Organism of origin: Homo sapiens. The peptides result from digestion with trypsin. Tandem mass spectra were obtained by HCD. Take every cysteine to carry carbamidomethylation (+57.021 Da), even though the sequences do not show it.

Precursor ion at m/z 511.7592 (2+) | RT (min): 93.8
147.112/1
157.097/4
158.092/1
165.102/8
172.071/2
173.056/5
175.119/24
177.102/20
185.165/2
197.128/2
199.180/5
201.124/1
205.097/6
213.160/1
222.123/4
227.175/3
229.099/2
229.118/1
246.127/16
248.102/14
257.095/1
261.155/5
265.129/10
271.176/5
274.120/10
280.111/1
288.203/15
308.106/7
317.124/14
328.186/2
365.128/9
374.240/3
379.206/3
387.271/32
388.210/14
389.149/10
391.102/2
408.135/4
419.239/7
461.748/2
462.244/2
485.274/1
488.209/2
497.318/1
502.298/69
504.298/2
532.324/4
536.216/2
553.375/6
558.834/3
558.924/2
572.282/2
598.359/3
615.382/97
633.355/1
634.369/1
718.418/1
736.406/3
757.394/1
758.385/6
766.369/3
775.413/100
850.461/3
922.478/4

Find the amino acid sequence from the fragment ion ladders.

Precursor m/z 511.7592 at 2+ works out to 1021.504 Da neutral mass.

Reading the y ions from the C-terminus, with water plus a proton (19.018) as the start:
y1 175.119: +156.101 = R
y2 288.203: +113.084 = L/I
y3 387.271: +99.068 = V
y4 502.298: +115.027 = D
y5 615.382: +113.084 = L/I
y6 775.413: +160.031 = C(+57.02)
y7 922.478: +147.065 = F
Whole peptide (MH+) minus the last y ion: 100.03 = G with the terminal +43.01

b series, N-terminal residue first, counted from a proton (1.007):
b ion 248.102: +247.095 = a gap (residues unknown)
b ion 408.135: +160.033 = C(+57.02)

[Carbamyl]-GFCLDVIR is the matched peptide, and its calculated mass is 1021.502 Da. These steps cannot tell L from I.

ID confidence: 99%
Peak labels:
775.413 y6+
615.382 y5+
502.298 y4+
387.271 y3+
175.119 y1+
246.127 internal-CL-CO
288.203 y2+
388.210 y6++
248.102 b2+
274.120 internal-CL
389.149 internal-CLD
308.106 internal-FC
758.385 y6-NH3+
271.176 y2-NH3+
408.135 b3+
922.478 y7+
598.359 y5-NH3+
379.206 y6-H2O++
185.165 internal-VI-CO
536.216 internal-FCLD
461.748 y7++
328.186 internal-LDV
485.274 y4-NH3+
158.092 y1-NH3+
201.124 internal-LD-CO
280.111 internal-FC-CO
213.160 internal-VI
229.118 internal-LD